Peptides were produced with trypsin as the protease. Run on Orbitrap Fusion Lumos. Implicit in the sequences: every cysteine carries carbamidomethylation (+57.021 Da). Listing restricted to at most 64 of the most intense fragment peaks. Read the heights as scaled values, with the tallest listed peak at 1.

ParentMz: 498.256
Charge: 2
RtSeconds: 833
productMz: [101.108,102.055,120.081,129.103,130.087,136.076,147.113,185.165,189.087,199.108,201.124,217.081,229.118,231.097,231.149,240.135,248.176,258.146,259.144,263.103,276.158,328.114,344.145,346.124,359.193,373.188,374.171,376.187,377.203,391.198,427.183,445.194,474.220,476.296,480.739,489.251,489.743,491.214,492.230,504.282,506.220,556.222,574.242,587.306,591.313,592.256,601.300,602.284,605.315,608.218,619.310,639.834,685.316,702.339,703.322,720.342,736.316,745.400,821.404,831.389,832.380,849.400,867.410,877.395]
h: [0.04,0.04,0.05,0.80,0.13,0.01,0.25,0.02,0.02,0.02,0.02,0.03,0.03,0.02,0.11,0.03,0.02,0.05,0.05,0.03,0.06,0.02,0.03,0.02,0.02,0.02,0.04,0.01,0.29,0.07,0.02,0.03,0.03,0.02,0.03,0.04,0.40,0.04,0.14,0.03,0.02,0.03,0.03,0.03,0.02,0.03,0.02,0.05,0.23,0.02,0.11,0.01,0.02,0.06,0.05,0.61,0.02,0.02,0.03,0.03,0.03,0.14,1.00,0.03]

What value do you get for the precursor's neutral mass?
A neutral mass of 994.497 Da follows from (m/z − 1.00728) × 2.

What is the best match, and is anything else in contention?
KFDIDTEK - very high, 99%

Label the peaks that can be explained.
a(1): 101.11
Imm-E: 102.06
Imm-F: 120.08
y(1)-18: 129.10
y(1)-17: 130.09
y(1): 147.11
int. DT-28: 189.09
int. DI-28: 201.12
int. DT: 217.08
int. DI: 229.12
int. TE: 231.10
a(2): 248.18
y(2)-18: 258.15
b(2)-17: 259.14
int. FD: 263.10
y(2): 276.16
int. DTE-18: 328.11
int. DID: 344.15
int. DTE: 346.12
y(3)-18: 359.19
b(3)-18: 373.19
b(3)-17: 374.17
int. FDI: 376.19
y(3): 377.20
b(3): 391.20
int. DIDT: 445.19
y(4)-18: 474.22
prec-18^2+: 489.25
prec-17^2+: 489.74
int. FDID: 491.21
y(4): 492.23
b(4): 504.28
y(5)-18: 587.31
a(5): 591.31
b(5)-18: 601.30
b(5)-17: 602.28
y(5): 605.32
b(5): 619.31
a(7): 821.40
b(7)-18: 831.39
b(7)-17: 832.38
b(7): 849.40
y(7): 867.41

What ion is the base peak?
m/z 867.410 is labelled y(7), which refers to the last 7 residues (FDIDTEK), charge 1+.

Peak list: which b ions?
b3, b4, b5 and b7.